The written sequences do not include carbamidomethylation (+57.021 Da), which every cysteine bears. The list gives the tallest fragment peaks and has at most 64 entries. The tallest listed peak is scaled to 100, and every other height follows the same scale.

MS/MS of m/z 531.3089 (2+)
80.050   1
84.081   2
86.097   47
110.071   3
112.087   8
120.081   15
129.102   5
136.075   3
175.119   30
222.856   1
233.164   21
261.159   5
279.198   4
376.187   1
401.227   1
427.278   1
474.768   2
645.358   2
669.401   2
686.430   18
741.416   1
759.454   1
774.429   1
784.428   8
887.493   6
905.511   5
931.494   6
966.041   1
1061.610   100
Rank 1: LFDELLRR [very high]
Molecular formula: C48H80N14O13 | Theoretical neutral mass: 1060.6029 Da | Share of listed intensity explained: 91% | Cleavages seen: 5 of 7 | Protein match: Glutamate-1-semialdehyde 2,1-aminomutase (hemL2, A0A060HNL0) | Position in protein: 392-399 | Species: Nitrososphaera viennensis | Stretches of unproven order: L5-R7
Interpreted peaks:
| m/z | ion |
|---|---|
| 1061.610 | prec |
| 86.097 | immonium L/I |
| 175.119 | y1 |
| 233.164 | a2 |
| 686.430 | y5 |
| 120.081 | immonium F |
| 112.087 | immonium R-NH3 |
| 784.428 | y6-NH3 |
| 887.493 | b7 |
| 931.494 | y7-NH3 |
| 261.159 | b2 |
| 279.198 | y4²⁺ |
| 669.401 | y5-NH3 |
| 474.768 | y7²⁺ |
| 376.187 | b3 |
| 427.278 | y3-NH3 |
| 401.227 | y6²⁺ |

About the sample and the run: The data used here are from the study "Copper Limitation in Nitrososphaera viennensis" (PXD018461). The sample comes from Nitrososphaera viennensis EN76. Recorded for this sample: strain: EN76; material: cells; treatment: copper limitation (TETA chelator); time: 13 days; extract: TRIzol protein extract. Protease used: trypsin. Note that the instrument was Q Exactive Plus. Where isotope peaks gave a fragment's charge, it was converted to its singly charged m/z.